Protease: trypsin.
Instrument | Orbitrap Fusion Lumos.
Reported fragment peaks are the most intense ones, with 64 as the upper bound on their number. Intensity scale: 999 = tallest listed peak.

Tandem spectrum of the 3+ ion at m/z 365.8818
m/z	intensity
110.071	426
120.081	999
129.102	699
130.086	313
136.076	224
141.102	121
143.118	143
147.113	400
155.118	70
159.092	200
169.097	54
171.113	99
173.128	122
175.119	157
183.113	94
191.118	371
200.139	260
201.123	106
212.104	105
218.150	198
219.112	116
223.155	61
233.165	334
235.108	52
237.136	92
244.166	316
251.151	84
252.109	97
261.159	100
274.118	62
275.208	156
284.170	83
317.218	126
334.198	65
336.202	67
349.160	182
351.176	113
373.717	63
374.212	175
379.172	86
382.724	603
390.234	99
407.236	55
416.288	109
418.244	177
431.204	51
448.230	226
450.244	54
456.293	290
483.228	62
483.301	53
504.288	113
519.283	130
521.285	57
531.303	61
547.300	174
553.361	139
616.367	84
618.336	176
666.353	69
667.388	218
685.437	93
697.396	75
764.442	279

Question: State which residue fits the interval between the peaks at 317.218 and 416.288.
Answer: Taking the difference yields 99.070, in agreement with valine (V), residue mass 99.068.

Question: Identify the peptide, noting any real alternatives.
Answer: IFAPNHVVAK (99%)

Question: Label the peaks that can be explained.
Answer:
m/z 110.071: immonium H
m/z 120.081: immonium F
m/z 129.102: y1-H2O
m/z 130.086: y1-NH3
m/z 141.102: int AP-CO
m/z 143.118: int VA-CO
m/z 147.113: y1
m/z 169.097: int AP
m/z 171.113: int VA
m/z 191.118: int FA-CO
m/z 200.139: y2-H2O
m/z 201.123: y2-NH3
m/z 212.104: int PN
m/z 218.150: y2
m/z 219.112: int FA
m/z 233.165: a2
m/z 237.136: int HV
m/z 252.109: int NH
m/z 261.159: b2
m/z 317.218: y3
m/z 334.198: y6(2+)
m/z 336.202: int HVV
m/z 349.160: int PNH
m/z 351.176: int NHV
m/z 374.212: y7-NH3(2+)
m/z 382.724: y7(2+)
m/z 416.288: y4
m/z 418.244: y8(2+)
m/z 448.230: int PNHV
m/z 450.244: int NHVV
m/z 547.300: int PNHVV
m/z 618.336: int PNHVVA
m/z 667.388: y6
m/z 764.442: y7

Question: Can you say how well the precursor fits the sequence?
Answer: Taking 365.8818 as the calculated m/z, the error equals -0.1 ppm.

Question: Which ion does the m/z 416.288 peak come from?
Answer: The ion y4 accounts for m/z 416.288: the last 4 residues (VVAK), charge 1+.

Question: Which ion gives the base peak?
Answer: Peak m/z 120.081 -> immonium F: the immonium ion of phenylalanine.